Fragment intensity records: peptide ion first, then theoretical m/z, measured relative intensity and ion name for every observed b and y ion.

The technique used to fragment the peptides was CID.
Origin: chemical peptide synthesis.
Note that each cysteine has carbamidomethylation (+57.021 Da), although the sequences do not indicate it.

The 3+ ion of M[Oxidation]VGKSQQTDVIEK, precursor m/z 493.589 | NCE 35
<pre>
peak 138.581 1 y2++
peak 147.113 1 y1
peak 195.123 1 y3++
peak 247.111 9 b2
peak 260.133 1 b5++
peak 276.155 3 y2
peak 302.171 1 y5++
peak 304.133 1 b3
peak 324.163 2 b6++
peak 352.695 2 y6++
peak 388.192 5 b7++
peak 389.239 4 y3
peak 416.724 2 y7++
peak 432.228 2 b4
peak 438.716 3 b8++
peak 488.308 11 y4
peak 496.229 1 b9++
peak 519.260 1 b5
peak 524.269 2 y9++
peak 545.763 2 b10++
peak 588.317 4 y10++
peak 602.306 2 b11++
peak 603.335 14 y5
peak 616.828 100 y11++
peak 647.318 4 b6
peak 666.362 22 y12++
peak 666.827 22 b12++
peak 704.383 16 y6
peak 775.377 2 b7
peak 832.441 4 y7
peak 876.424 1 b8
peak 960.500 1 y8
peak 991.451 1 b9
peak 1047.532 1 y9
peak 1090.520 1 b10
peak 1175.627 1 y10
peak 1203.604 1 b11
</pre>

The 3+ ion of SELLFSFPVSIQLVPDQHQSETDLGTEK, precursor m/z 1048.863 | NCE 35
<pre>
peak 330.166 8 b3
peak 377.203 1 y3
peak 382.195 1 y7++
peak 434.225 2 y4
peak 443.250 10 b4
peak 490.233 1 y9++
peak 547.309 8 y5
peak 554.262 1 y10++
peak 590.318 9 b5
peak 622.791 1 y11++
peak 662.336 2 y6
peak 677.350 8 b6
peak 744.334 2 y13++
peak 763.383 2 y7
peak 792.860 100 y14++
peak 824.419 15 b7
peak 842.395 19 y15++
peak 892.426 1 y8
peak 898.937 7 y16++
peak 921.472 1 b8
peak 979.458 3 y9
peak 1019.508 8 y18++
peak 1019.536 8 b18++
peak 1020.540 4 b9
peak 1107.516 3 y10
peak 1107.572 3 b10
peak 1112.558 6 y20++
peak 1127.081 1 b20++
peak 1220.656 1 b11
peak 1244.575 2 y11
peak 1348.715 1 b12
peak 1356.182 2 b24++
peak 1372.634 4 y12
peak 1384.693 1 b25++
peak 1461.799 3 b13
peak 1487.661 1 y13
peak 1560.867 8 b14
peak 1584.714 20 y14
peak 1657.920 1 b15
peak 1683.782 2 y15
peak 1772.947 1 b16
peak 1796.866 1 y16
peak 1901.005 1 b17
peak 1924.925 1 y17
</pre>

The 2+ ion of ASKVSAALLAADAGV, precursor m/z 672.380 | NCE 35
<pre>
peak 246.145 5 y3
peak 287.171 3 b3
peak 308.177 1 b7++
peak 361.172 9 y4
peak 364.719 1 b8++
peak 386.240 19 b4
peak 421.261 2 b9++
peak 432.209 16 y5
peak 456.779 6 b10++
peak 473.272 9 b5
peak 492.298 4 b11++
peak 503.246 56 y6
peak 544.309 17 b6
peak 549.811 18 b12++
peak 585.330 11 b13++
peak 593.346 3 y13++
peak 613.841 13 b14++
peak 615.346 26 b7
peak 616.330 59 y7
peak 636.862 1 y14++
peak 728.430 58 b8
peak 729.414 38 y8
peak 800.451 14 y9
peak 841.514 100 b9
peak 871.488 8 y10
peak 912.551 43 b10
peak 958.520 9 y11
peak 983.588 28 b11
peak 1057.589 6 y12
peak 1098.615 17 b12
peak 1169.652 8 b13
peak 1185.684 1 y13
peak 1226.674 2 b14
</pre>

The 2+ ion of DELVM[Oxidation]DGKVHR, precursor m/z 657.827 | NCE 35
<pre>
peak 245.077 32 b2
peak 312.178 27 y2
peak 356.198 2 y6++
peak 358.161 55 b3
peak 411.246 30 y3
peak 429.716 18 y7++
peak 457.229 29 b4
peak 479.250 37 y8++
peak 535.792 90 y9++
peak 539.341 9 y4
peak 570.771 6 b10++
peak 596.363 100 y5
peak 600.314 94 y10++
peak 604.265 10 b5
peak 711.390 39 y6
peak 719.292 16 b6
peak 776.313 4 b7
peak 858.425 69 y7
peak 904.408 6 b8
peak 957.493 28 y8
peak 1003.477 16 b9
peak 1070.578 5 y9
peak 1140.535 27 b10
</pre>

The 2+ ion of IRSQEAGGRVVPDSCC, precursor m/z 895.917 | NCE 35
<pre>
peak 270.192 1 b2
peak 339.079 1 y2
peak 357.224 1 b3
peak 426.111 1 y3
peak 478.257 1 b9++
peak 485.283 1 b4
peak 525.229 1 y9++
peak 527.791 1 b10++
peak 541.138 1 y4
peak 577.325 3 b11++
peak 614.326 4 b5
peak 625.852 1 b12++
peak 638.191 10 y5
peak 683.365 100 b13++
peak 685.363 3 b6
peak 717.809 1 y13++
peak 726.881 2 b14++
peak 737.259 1 y6
peak 742.384 1 b7
peak 761.325 1 y14++
peak 806.897 5 b15++
peak 836.328 1 y7
peak 839.375 1 y15++
peak 955.507 1 b9
peak 1049.450 1 y9
peak 1106.472 1 y10
peak 1153.644 2 b11
peak 1177.509 5 y11
peak 1306.551 1 y12
peak 1365.723 1 b13
peak 1452.755 1 b14
peak 1521.642 2 y14
</pre>

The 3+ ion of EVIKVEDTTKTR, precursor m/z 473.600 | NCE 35
<pre>
peak 175.119 4 y1
peak 202.634 3 y3++
peak 229.118 8 b2
peak 235.652 1 b4++
peak 253.158 6 y4++
peak 276.167 12 y2
peak 303.682 100 y5++
peak 342.202 2 b3
peak 361.196 36 y6++
peak 404.262 21 y3
peak 407.221 1 b7++
peak 425.717 24 y7++
peak 457.745 1 b8++
peak 470.297 1 b4
peak 475.251 5 y8++
peak 505.309 12 y4
peak 508.269 1 b9++
peak 539.299 33 y9++
peak 569.366 1 b5
peak 572.316 1 b10++
peak 595.841 50 y10++
peak 606.357 5 y5
peak 622.840 1 b11++
peak 645.375 3 y11++
peak 698.408 5 b6
peak 721.384 6 y6
peak 813.435 12 b7
peak 850.427 2 y7
peak 914.483 1 b8
peak 949.495 3 y8
peak 1015.531 1 b9
</pre>

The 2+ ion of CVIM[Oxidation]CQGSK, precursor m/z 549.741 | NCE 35
<pre>
peak 210.116 1 y4++
peak 234.145 3 y2
peak 260.106 33 b2
peak 290.131 1 y5++
peak 291.166 8 y3
peak 363.649 2 y6++
peak 373.190 15 b3
peak 419.225 6 y4
peak 420.191 12 y7++
peak 469.725 4 y8++
peak 520.226 18 b4
peak 579.255 26 y5
peak 680.256 3 b5
peak 726.291 48 y6
peak 808.315 6 b6
peak 839.375 100 y7
peak 865.336 4 b7
peak 938.443 2 y8
peak 952.369 6 b8
</pre>

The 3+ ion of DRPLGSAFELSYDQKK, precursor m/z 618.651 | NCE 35
<pre>
peak 185.098 1 b3++
peak 202.137 1 y3++
peak 270.150 1 b5++
peak 272.135 6 b2
peak 275.208 3 y2
peak 313.666 1 b6++
peak 341.182 4 y5++
peak 349.185 4 b7++
peak 369.188 1 b3
peak 384.698 20 y6++
peak 403.266 14 y3
peak 422.719 13 b8++
peak 441.240 28 y7++
peak 482.272 5 b4
peak 487.241 29 b9++
peak 505.761 11 y8++
peak 518.293 19 y4
peak 539.294 5 b5
peak 543.783 18 b10++
peak 579.295 19 y9++
peak 587.299 23 b11++
peak 626.326 7 b6
peak 658.330 2 y11++
peak 668.830 2 b12++
peak 681.357 41 y5
peak 686.841 5 y12++
peak 697.363 62 b7
peak 726.344 5 b13++
peak 743.383 1 y13++
peak 768.389 100 y6
peak 790.373 2 b14++
peak 791.909 32 y14++
peak 844.431 34 b8
peak 854.420 6 b15++
peak 881.473 46 y7
peak 973.474 56 b9
peak 1010.515 15 y8
peak 1086.558 11 b10
peak 1157.584 4 y9
peak 1173.590 3 b11
peak 1228.621 1 y10
peak 1315.653 1 y11
peak 1336.653 1 b12
peak 1372.674 1 y12
peak 1451.680 2 b13
peak 1579.739 1 b14
</pre>

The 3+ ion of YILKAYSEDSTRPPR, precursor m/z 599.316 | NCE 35
<pre>
peak 175.119 1 y1
peak 185.116 1 y3++
peak 263.166 1 y4++
peak 272.172 1 y2
peak 277.155 15 b2
peak 295.189 1 b5++
peak 313.690 1 y5++
peak 357.206 29 y6++
peak 369.224 6 y3
peak 390.239 4 b3
peak 414.720 11 y7++
peak 420.237 1 b7++
peak 479.241 2 y8++
peak 484.758 2 b8++
peak 518.334 5 b4
peak 522.757 5 y9++
peak 525.326 2 y4
peak 542.271 4 b9++
peak 589.371 7 b5
peak 604.289 4 y10++
peak 626.373 1 y5
peak 636.311 1 b11++
peak 639.807 100 y11++
peak 703.855 55 y12++
peak 713.405 3 y6
peak 714.362 5 b12++
peak 752.434 6 b6
peak 760.397 93 y13++
peak 811.415 2 b14++
peak 816.939 3 y14++
peak 828.432 1 y7
peak 839.466 2 b7
peak 957.475 1 y8
peak 968.509 2 b8
peak 1044.507 1 y9
peak 1083.536 5 b9
</pre>

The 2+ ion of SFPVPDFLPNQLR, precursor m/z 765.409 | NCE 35
<pre>
peak 235.108 1 b2
peak 288.203 1 y2
peak 332.160 6 b3
peak 416.262 1 y3
peak 431.229 11 b4
peak 444.259 1 y7++
peak 501.772 1 y8++
peak 528.282 1 b5
peak 530.305 1 y4
peak 550.298 33 y9++
peak 599.833 1 y10++
peak 627.357 16 y5
peak 643.309 1 b6
peak 648.359 100 y11++
peak 721.893 1 y12++
peak 740.441 5 y6
peak 790.377 2 b7
peak 887.510 4 y7
peak 903.461 6 b8
peak 1000.514 1 b9
peak 1002.537 1 y8
peak 1099.589 76 y9
peak 1114.557 1 b10
peak 1198.658 1 y10
peak 1242.615 1 b11
peak 1295.711 4 y11
peak 1355.699 1 b12
</pre>